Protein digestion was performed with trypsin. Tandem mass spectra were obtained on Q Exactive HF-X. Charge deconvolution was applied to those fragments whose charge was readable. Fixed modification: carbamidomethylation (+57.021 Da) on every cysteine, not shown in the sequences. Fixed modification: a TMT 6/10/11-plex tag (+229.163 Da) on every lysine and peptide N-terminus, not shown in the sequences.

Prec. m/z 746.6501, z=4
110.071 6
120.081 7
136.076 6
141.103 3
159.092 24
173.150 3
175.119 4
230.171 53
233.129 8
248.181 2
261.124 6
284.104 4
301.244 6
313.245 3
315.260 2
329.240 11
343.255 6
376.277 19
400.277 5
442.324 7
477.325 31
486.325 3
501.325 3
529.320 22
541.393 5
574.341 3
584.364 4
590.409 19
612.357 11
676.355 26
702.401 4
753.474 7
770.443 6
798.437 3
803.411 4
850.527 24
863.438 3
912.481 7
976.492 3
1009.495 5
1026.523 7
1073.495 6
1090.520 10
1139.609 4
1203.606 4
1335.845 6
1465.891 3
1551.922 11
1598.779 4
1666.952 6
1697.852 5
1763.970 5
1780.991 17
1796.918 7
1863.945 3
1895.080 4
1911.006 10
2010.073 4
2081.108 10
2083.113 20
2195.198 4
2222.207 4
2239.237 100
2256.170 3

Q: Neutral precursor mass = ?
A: In daltons, 2982.571, from (m/z − 1.00728) × 4.

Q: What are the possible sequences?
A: LGEM(ox)WNNLNDSEKQPYITK (99%)

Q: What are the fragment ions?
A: imm(Y) at 136.076 | imm(W) at 159.092 | cleaved tag at 230.171 | internal PY-CO at 233.129 | internal PY at 261.124 | a1 at 315.260 | b1 at 343.255 | y1 at 376.277 | b2 at 400.277 | y2 at 477.325 | internal KQ at 486.325 | a3 at 501.325 | b3 at 529.320 | internal SEK at 574.341 | y3 at 590.409 | b4-CH4SO at 612.357 | b4 at 676.355 | internal SEKQ at 702.401 | y4 at 753.474 | b5-CH4SO at 798.437 | y5 at 850.527 | b6-CH4SO at 912.481 | b7-CH4SO at 1026.523 | b7-NH3 at 1073.495 | b7 at 1090.520 | b8-CH4SO at 1139.609 | b8 at 1203.606 | y7 at 1335.845 | y9 at 1551.922 | y10 at 1666.952 | y11-NH3 at 1763.970 | y11 at 1780.991

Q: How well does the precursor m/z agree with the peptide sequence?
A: Taking 746.6505 as the calculated m/z, the error equals -0.6 ppm.